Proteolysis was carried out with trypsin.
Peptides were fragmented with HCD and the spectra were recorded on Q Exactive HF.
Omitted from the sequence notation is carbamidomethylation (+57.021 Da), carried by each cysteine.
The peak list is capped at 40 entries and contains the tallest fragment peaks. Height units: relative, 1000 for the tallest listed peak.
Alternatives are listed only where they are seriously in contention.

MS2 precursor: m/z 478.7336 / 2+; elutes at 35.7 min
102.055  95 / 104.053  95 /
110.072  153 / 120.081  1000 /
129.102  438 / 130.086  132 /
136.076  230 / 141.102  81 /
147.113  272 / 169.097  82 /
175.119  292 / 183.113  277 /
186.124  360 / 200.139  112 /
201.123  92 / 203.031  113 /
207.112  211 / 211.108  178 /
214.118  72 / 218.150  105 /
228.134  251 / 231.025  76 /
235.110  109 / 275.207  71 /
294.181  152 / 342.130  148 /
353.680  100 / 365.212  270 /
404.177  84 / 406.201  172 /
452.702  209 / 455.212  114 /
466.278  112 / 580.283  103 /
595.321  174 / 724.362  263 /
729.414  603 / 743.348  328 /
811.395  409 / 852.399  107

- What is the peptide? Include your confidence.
  NVYQNYR - 90%

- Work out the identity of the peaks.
  175.119 is y1 +R | 580.283 is y4 +QNY | 743.348 is y5 +Y | 214.118 is b2 +NV | 186.124 is a2 | 136.076 is imm Y

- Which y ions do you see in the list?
  y1, y4 and y5.

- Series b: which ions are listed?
  b2.